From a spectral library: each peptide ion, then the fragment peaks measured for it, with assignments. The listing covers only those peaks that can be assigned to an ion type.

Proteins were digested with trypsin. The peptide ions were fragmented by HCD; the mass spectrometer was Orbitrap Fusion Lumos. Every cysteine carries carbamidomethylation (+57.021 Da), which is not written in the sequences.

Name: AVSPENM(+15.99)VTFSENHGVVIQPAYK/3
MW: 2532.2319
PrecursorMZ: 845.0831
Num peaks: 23
171.112 31 b2
258.144 20 b3
292.164 8 y2-H2O
310.176 42 y2
341.144 12 PEN internal
428.177 10 SPEN internal
478.265 100 y4
488.181 10 PENM(+15.99) internal
606.325 11 y5
719.408 16 y6
759.368 21 y20³⁺
788.379 22 y21³⁺
794.908 9 y14²⁺
818.476 26 y7
836.927 10 y15-NH3²⁺
894.967 20 y16²⁺
968.487 8 y17²⁺
974.565 42 y9
1025.506 10 y18²⁺
1106.550 10 y20-CH4SO²⁺
1111.620 9 y10
1130.043 10 y20-NH3²⁺
1138.555 16 y20²⁺
Certainty: secure

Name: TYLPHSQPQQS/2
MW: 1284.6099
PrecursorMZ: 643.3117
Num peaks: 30
136.075 5 imm(Y)
216.097 30 y2-H2O
217.081 20 y2-NH3
226.118 21 QP internal
234.108 20 y2
235.119 8 PH internal
237.123 100 a2
265.118 59 b2
354.177 14 QPQ internal
378.202 9 b3
442.192 14 y4-NH3
450.209 17 PHSQ internal
459.220 22 y4
526.760 3 b9²⁺
590.788 5 b10²⁺
612.314 3 b5
675.320 18 PHSQPQ internal
699.345 6 b6
799.409 5 a7
809.394 20 b7-H2O
811.369 8 y7
827.404 40 b7
890.414 4 y8-H2O
891.396 9 y8-NH3
908.421 33 y8
924.457 5 b8
1004.479 5 y9-NH3
1021.505 18 y9
1024.520 3 a9
1052.514 35 b9
Certainty: secure